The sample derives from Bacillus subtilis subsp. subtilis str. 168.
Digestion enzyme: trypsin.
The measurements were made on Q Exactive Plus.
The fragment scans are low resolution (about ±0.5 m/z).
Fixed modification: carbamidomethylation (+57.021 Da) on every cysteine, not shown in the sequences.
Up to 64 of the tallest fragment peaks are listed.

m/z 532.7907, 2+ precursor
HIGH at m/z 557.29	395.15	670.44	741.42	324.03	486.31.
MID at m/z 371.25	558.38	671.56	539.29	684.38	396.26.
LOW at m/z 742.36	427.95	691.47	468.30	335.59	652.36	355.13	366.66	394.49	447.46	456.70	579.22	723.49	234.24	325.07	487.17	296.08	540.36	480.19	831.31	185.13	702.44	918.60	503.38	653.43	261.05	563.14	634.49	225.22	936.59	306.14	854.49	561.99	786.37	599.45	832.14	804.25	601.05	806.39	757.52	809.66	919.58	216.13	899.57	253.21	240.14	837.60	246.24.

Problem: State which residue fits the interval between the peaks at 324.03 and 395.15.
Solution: Gap: 71.12 | Match: alanine (A) | Residue mass: 71.04

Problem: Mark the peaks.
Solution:
234.24: y2
371.25: y3
486.31: y4
557.29: y5
670.44: y6
741.42: y7
427.95: y8(2+)
324.03: b3
395.15: b4
579.22: b6
831.31: b8
918.60: b9
539.29: y5-18
652.36: y6-18
723.49: y7-18
936.59: y9-17
296.08: a3
468.30: y4-18 or y9-18(2+)
396.26: b4 iso1
487.17: y4 iso1
558.38: y5 iso1
671.56: y6 iso1
742.36: y7 iso1
832.14: b8 iso1
919.58: b9 iso1

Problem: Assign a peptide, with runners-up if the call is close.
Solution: (pyro)-QVIALADHSK (99%)